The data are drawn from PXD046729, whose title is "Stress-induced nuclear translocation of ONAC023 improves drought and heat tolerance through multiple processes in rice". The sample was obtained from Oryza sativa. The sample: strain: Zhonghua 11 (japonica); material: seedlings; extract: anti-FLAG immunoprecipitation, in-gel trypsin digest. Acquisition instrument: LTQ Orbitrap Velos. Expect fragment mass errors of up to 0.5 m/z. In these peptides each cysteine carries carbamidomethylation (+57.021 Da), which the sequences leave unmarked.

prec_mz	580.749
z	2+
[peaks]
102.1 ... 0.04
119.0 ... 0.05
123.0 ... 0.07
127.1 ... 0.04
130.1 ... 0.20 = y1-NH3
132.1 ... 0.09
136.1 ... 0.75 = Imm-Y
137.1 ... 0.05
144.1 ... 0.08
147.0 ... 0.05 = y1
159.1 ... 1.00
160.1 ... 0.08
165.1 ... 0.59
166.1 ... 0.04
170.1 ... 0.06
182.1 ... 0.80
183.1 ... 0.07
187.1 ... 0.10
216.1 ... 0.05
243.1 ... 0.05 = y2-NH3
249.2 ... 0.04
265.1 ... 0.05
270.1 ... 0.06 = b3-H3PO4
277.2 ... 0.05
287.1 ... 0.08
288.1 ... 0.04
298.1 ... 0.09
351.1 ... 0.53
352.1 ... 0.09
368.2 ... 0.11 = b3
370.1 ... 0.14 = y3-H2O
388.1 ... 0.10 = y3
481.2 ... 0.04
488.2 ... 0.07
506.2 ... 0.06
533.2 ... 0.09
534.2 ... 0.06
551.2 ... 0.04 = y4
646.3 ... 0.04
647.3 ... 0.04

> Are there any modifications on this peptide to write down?
Yes. Modification(s): phosphorylation on T2.

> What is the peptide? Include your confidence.
AT(ph)DELYQIQ (probable); else ATDELY(ph)QIQ (outside chance)

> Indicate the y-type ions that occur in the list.
y1, y3 and y4.

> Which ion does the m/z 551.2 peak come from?
Ion y4 is the peak at m/z 551.2: the last 4 residues (YQIQ), charge 1+.

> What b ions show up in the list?
b3.